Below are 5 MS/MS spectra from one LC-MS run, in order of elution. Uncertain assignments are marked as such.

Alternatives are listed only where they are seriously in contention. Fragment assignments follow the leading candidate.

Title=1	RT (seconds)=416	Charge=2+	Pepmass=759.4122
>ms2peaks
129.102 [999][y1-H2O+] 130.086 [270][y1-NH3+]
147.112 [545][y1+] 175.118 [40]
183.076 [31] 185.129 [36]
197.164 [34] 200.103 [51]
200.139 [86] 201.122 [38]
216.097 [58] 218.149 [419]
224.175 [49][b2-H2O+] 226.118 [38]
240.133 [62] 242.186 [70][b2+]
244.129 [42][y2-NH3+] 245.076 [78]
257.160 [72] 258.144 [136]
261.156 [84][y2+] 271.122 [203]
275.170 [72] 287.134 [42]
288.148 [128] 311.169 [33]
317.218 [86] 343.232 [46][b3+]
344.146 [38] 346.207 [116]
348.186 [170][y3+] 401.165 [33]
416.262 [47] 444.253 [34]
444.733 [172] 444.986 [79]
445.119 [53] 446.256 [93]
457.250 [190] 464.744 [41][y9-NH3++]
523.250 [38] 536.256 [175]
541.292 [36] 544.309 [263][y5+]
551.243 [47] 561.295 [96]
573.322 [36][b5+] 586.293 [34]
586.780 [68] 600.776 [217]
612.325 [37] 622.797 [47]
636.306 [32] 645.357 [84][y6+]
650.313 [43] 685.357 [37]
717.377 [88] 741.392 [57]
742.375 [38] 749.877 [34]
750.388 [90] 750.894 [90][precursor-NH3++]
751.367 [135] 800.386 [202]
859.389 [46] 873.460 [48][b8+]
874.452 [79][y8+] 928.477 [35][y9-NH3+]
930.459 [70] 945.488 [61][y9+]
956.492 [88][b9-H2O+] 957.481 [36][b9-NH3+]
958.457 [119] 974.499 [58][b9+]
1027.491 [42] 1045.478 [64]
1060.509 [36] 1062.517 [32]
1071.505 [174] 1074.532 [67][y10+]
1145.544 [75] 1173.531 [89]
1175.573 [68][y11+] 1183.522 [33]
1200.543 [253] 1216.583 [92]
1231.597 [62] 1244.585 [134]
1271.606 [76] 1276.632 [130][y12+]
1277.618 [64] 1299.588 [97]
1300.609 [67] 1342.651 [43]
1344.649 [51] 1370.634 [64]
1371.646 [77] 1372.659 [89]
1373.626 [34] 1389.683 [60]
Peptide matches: {"KLTTEATQTPVSNK": 0.99}
Elemental formula: C64H112N18O24
Calculated monoisotopic mass: 1516.8097 Da
Explained intensity: 36%
Cleavages seen: 10 of 13
Cleavage: one end was not made by the enzyme

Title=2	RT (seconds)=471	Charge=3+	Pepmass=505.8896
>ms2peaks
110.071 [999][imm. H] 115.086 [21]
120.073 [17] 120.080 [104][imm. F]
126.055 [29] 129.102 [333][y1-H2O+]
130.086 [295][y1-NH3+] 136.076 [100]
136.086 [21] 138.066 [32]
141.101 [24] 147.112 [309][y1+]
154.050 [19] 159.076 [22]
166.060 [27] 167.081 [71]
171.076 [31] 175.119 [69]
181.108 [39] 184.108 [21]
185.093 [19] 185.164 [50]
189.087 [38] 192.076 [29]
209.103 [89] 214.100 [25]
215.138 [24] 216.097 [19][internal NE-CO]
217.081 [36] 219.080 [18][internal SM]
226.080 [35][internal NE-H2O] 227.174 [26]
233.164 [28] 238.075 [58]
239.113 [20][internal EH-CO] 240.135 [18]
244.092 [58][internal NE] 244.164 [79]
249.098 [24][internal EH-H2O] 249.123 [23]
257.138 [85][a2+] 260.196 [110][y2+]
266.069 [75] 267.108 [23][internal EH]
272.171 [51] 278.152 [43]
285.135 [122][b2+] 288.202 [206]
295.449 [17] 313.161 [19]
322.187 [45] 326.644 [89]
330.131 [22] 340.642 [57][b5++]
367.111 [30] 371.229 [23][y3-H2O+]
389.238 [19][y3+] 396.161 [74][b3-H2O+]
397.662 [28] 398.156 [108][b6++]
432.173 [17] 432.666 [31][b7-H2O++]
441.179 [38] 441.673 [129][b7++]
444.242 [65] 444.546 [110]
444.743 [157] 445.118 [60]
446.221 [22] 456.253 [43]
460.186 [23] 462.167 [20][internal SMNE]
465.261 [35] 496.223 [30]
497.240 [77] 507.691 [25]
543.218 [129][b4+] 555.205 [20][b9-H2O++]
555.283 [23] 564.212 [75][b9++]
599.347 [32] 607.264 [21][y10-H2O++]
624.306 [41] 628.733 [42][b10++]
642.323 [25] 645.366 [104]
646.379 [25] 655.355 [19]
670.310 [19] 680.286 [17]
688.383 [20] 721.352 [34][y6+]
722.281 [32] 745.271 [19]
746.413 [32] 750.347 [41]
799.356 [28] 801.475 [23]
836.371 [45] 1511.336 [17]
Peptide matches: {"HFEEHN[Deamidated]SMNELK": 0.85, "HFEEHNSMN[Deamidated]ELK": 0.10}
Elemental formula: C64H94N18O23S
Calculated monoisotopic mass: 1514.6460 Da
Explained intensity: 53%
Cleavages seen: 8 of 11

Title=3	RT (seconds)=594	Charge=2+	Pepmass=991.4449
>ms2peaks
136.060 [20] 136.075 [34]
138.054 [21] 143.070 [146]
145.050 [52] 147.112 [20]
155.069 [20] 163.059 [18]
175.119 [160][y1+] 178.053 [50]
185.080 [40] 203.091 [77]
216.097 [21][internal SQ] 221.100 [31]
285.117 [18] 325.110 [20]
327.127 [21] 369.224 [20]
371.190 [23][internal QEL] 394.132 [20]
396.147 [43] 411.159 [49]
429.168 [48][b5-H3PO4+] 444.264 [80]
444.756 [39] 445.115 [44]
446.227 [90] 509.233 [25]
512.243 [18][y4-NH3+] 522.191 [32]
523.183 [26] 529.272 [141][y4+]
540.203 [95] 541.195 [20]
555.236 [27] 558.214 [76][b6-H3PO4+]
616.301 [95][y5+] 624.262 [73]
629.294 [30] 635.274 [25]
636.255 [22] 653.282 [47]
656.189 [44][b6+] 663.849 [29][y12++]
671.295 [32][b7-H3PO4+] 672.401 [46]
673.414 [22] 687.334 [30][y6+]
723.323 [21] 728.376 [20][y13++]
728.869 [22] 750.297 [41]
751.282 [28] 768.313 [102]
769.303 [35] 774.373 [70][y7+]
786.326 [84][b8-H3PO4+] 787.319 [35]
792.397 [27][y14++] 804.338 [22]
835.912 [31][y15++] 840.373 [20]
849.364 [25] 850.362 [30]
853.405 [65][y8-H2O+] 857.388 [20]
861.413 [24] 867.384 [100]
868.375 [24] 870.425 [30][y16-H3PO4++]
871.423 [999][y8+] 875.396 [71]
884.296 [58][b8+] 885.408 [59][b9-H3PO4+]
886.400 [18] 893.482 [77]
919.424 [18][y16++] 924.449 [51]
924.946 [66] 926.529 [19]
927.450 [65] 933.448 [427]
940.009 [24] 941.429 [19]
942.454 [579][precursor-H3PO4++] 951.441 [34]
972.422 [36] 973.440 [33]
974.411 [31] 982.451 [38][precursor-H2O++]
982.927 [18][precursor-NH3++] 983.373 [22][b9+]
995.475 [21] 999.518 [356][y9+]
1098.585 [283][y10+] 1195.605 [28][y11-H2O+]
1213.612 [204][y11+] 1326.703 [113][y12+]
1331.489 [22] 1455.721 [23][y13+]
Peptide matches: {"SGS[Phospho]SQELDVKPSASPQER": 0.70, "S[Phospho]GSSQELDVKPSASPQER": 0.15, "SGSS[Phospho]QELDVKPSASPQER": 0.15}

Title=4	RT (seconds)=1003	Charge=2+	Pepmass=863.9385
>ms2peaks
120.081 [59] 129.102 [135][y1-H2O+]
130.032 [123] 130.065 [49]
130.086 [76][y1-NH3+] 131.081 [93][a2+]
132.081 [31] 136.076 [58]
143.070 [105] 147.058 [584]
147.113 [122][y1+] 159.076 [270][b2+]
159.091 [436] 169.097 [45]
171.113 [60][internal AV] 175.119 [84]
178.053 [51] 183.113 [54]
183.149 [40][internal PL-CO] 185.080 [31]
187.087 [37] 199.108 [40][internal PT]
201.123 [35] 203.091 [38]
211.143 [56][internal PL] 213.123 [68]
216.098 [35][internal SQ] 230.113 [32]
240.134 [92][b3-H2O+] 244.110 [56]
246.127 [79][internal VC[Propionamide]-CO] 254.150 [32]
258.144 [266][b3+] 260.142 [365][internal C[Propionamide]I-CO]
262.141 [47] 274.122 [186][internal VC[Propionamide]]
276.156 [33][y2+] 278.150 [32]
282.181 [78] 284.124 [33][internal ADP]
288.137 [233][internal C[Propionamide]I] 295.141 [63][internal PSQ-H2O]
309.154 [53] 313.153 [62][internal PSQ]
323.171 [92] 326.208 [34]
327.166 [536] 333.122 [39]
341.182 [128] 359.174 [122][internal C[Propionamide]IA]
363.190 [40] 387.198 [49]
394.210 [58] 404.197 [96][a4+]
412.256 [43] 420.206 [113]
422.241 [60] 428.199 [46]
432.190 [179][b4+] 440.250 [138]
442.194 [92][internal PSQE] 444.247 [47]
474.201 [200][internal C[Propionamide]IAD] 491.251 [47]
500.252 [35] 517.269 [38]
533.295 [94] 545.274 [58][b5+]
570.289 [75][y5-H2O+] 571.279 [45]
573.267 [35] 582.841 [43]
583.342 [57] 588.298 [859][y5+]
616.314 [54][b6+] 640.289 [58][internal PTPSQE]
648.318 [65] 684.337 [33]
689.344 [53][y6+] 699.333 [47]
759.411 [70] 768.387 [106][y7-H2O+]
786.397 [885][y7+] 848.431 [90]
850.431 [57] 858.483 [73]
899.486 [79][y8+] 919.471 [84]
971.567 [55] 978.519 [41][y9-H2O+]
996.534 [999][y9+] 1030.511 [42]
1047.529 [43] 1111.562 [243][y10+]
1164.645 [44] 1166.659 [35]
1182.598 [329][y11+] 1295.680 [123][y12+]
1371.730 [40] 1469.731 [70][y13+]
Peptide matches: {"SAVC[Propionamide]IADPLPTPSQEK": 0.90}
Elemental formula: C74H123N19O26S
Calculated monoisotopic mass: 1725.8607 Da
Explained intensity: 59%
Cleavages seen: 12 of 15

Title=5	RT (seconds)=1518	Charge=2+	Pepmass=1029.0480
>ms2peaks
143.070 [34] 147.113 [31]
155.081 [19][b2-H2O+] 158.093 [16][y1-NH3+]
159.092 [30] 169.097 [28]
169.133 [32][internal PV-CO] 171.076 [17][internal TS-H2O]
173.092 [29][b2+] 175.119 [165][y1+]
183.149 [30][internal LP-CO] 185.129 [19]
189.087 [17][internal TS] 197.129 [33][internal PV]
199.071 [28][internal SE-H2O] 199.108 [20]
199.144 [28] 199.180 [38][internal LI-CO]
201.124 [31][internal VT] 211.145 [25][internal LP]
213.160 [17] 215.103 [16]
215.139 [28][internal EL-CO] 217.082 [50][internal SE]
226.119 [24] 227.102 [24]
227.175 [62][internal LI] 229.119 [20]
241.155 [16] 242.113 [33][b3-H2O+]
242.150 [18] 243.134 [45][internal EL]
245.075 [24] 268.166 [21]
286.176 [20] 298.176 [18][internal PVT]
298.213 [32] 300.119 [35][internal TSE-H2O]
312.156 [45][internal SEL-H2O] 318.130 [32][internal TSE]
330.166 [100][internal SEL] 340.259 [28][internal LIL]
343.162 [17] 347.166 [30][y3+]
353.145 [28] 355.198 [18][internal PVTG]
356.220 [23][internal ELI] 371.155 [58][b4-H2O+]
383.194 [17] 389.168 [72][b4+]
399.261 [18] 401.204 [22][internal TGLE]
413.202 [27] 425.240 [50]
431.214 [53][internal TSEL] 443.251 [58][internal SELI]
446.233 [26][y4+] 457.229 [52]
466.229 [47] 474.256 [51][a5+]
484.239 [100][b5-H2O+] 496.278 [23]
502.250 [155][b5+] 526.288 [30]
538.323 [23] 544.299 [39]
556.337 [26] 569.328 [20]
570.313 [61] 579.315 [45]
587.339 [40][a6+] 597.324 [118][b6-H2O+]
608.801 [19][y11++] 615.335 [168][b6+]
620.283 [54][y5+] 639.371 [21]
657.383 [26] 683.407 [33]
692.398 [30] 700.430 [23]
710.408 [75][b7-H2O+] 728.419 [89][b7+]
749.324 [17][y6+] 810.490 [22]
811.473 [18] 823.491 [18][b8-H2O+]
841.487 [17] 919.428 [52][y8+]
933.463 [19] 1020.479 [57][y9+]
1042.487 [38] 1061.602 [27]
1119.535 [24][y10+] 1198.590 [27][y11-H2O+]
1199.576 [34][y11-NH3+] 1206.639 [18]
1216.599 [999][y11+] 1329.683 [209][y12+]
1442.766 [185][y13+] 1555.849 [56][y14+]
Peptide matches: {"ATSELILLPVTGLEC[Propionamide]VGDR": 0.90}
Elemental formula: C89H153N23O30S
Calculated monoisotopic mass: 2056.0874 Da
Explained intensity: 76%
Cleavages seen: 14 of 18

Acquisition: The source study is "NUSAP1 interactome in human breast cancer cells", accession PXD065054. This sample is of Homo sapiens origin. Flag-tagged NUSAP1 was immunoprecipitated from MG132-treated triple-negative breast cancer cells to identify its binding partners. The interactome was used to find transcriptional corepressors that link NUSAP1 to HIF repression. Anti-Flag magnetic bead IP from NETN lysate of MDA-MB-231 Flag-NUSAP1 cells (MG132 10 µM, 6 h); SDS-PAGE, in-gel trypsin digestion; nanoLC (EASY-nLC 1000) coupled to Q Exactive Plus; Proteome Discoverer. Conditions of this sample: strain: MDA-MB-231; material: cell lysate; genotype: stable Flag-NUSAP1 expression; health: triple-negative breast cancer; treatment: MG132; dose: 10 µM; time: 6 h; extract: anti-Flag immunoprecipitation. Protease used: trypsin. Fragmentation used: HCD.